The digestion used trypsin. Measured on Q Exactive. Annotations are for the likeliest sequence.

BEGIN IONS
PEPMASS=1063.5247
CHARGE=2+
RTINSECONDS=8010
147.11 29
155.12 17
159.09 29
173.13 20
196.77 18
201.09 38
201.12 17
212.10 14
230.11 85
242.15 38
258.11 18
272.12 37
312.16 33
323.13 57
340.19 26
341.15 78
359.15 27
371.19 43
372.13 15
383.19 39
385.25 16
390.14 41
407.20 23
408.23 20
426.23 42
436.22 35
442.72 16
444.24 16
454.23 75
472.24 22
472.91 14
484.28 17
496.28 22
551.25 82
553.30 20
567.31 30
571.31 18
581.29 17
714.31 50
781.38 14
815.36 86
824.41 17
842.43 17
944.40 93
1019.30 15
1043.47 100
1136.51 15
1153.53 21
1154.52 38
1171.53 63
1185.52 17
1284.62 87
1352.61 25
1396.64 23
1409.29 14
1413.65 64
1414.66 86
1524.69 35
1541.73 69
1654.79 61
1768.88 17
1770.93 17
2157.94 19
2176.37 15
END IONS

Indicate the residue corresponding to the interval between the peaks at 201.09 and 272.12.
Taking the difference yields 71.03, in agreement with alanine (A), residue mass 71.04.

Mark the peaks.
147.11 is y1 +K, 407.20 is y3 +ME, 551.25 is y5 +GS, 714.31 is y6 +Y, 815.36 is y7 +T, 944.40 is y8 +E, 1043.47 is y9 +V, 1171.53 is y10 +Q, 1284.62 is y11 +L, 1413.65 is y12 +E, 1541.73 is y13 +Q, 1654.79 is y14 +L, 201.09 is b2 +EA, 272.12 is b3 +A, 359.15 is b4 +S, 472.24 is b5 +I, 842.43 is b8 +LQE, 1153.53 is y10-H2O, 1154.52 is y10-NH3, 1396.64 is y12-NH3, 1524.69 is y13-NH3, 341.15 is b4-H2O, 454.23 is b5-H2O, 567.31 is b6-H2O, 824.41 is b8-H2O, 444.24 is a5, 173.13 is internal SI-CO, 201.12 is internal SI, 212.10 is internal AAS-H2O, 230.11 is internal AAS, 242.15 is internal LQ, 258.11 is internal QE, 371.19 is internal LQE, 385.25 is internal ASIL, 484.28 is internal ILQE, 1414.66 is y12 M+1

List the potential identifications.
EAASILQELQVETYGSMEK 99%

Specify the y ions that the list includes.
y1, y3, y5, y6, y7, y8, y9, y10, y11, y12, y13 and y14.